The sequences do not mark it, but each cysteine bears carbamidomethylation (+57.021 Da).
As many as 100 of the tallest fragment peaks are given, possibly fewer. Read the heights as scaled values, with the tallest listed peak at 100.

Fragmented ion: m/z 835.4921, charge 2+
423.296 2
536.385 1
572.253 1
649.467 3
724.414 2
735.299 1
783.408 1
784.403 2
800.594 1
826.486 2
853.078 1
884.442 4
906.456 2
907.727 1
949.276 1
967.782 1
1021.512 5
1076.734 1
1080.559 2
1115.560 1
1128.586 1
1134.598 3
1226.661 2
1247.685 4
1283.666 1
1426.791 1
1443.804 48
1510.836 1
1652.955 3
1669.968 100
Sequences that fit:
* LLPVLIHTFW[Trp->Kynurenin]IDAK [speculative]
Neutral mass: 1668.970 Da
What each peak is: 783.408 is y6, 884.442 is y7, 1021.512 is y8, 1134.598 is y9, 1247.685 is y10, 1443.804 is y12, 423.296 is b4, 536.385 is b5, 649.467 is b6, 1426.791 is y12-NH3, 826.486 is precursor-H2O^2, 1669.968 is precursor

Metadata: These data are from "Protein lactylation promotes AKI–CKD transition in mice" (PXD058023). The specimen is from Mus musculus. Recorded for this sample: material: kidney. The protease used was trypsin. The mass spectrometer used for acquisition was timsTOF Pro. Fragment peaks have been charge-reduced to 1+ wherever their charge could be determined.